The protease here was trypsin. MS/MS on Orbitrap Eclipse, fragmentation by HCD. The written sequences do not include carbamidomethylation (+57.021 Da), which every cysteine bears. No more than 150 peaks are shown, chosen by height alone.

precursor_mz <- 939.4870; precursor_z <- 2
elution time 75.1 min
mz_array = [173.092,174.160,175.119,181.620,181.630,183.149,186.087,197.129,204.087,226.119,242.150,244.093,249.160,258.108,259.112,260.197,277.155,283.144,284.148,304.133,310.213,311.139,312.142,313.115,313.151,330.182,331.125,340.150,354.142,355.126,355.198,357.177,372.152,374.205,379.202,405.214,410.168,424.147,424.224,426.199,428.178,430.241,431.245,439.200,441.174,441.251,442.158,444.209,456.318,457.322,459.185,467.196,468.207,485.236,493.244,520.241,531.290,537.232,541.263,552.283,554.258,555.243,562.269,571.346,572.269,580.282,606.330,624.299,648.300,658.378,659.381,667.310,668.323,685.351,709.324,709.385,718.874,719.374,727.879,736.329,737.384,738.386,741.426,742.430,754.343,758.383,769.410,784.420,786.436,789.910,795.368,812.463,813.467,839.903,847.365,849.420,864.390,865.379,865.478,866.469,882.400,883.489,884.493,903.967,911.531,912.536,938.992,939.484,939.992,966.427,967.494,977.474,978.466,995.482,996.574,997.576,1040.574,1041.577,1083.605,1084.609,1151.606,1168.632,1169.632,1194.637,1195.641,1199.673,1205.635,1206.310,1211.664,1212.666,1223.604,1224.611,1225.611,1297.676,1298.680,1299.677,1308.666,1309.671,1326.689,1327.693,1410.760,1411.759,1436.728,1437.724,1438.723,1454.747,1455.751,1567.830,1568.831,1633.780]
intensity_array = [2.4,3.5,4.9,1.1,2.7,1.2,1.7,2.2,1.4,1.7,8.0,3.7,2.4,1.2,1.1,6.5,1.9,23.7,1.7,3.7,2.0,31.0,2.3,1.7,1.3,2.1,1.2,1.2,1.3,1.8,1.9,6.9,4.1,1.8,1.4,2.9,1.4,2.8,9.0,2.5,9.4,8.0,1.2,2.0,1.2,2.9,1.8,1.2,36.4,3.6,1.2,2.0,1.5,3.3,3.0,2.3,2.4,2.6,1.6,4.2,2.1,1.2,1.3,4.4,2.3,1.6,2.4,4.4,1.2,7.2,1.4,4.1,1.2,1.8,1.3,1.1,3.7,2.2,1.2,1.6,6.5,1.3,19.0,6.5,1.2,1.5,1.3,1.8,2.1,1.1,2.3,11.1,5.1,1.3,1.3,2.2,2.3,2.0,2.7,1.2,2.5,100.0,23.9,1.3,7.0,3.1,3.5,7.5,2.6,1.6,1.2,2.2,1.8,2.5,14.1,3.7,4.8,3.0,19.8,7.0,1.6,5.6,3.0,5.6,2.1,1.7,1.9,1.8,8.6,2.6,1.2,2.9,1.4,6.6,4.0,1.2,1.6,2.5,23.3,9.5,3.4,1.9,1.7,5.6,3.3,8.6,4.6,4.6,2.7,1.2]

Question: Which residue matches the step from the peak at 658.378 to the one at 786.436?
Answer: The gap is 128.058, which matches glutamine (Q), residue mass 128.059.

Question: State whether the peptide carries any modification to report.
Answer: No, none.

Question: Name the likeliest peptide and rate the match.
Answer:
  FYLQDQSLPQSDPVLK, probability 99%

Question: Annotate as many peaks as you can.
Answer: int. PV at 197.13; int. PQ at 226.12; int. LQ at 242.15; int. QD at 244.09; int. YL-28 at 249.16; y2 at 260.20; int. YL at 277.16; a2 at 283.14; a2 iso1 at 284.15; int. PVL at 310.21; b2 at 311.14; b2 iso1 at 312.14; int. DQS-18 at 313.12; int. PQS at 313.15; int. DQS at 331.13; int. LQD at 357.18; int. QDQ at 372.15; int. YLQ at 405.21; b3 at 424.22; int. PQSD at 428.18; int. DQSL at 444.21; y4 at 456.32; y4 iso1 at 457.32; int. QDQS at 459.19; int. LQDQ at 485.24; int. YLQD at 520.24; b4 at 552.28; y5 at 571.35; y11^2 at 606.33; int. PQSDPV at 624.30; y6 at 658.38; y6 iso1 at 659.38; b5 at 667.31; y13-18^2 at 718.87; y13-18^2 iso1 at 719.37; y13^2 at 727.88; y7-17 at 769.41; y14^2 at 784.42; y7 at 786.44; b6 at 795.37; b7-18 at 864.39; b7-17 at 865.38; y8-18 at 865.48; y8-17 at 866.47; b7 at 882.40; y8 at 883.49; y8 iso1 at 884.49; prec^2 at 939.48; prec^2 iso1 at 939.99; a8 at 967.49; b8-18 at 977.47; b8 at 995.48; y9 at 996.57; y9 iso1 at 997.58; y10 at 1083.61; y10 iso1 at 1084.61; y11-17 at 1194.64; y11-17 iso1 at 1195.64; y11 at 1211.66; y11 iso1 at 1212.67; y12-17 at 1309.67; y12 at 1326.69; y12 iso1 at 1327.69; y13-18 at 1436.73; y13-17 at 1437.72; y13-17 iso1 at 1438.72; y13 at 1454.75; y13 iso1 at 1455.75; y14 at 1567.83; y14 iso1 at 1568.83

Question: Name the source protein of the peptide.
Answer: Glyoxalase domain-containing protein 4 (Glod4, G3HTG9), residues 125 to 140.

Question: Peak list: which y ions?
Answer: y2, y4, y5, y6, y7, y8, y9, y10, y11, y12, y13 and y14.

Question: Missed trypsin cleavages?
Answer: There are none.

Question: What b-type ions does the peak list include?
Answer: b2, b3, b4, b5, b6, b7 and b8.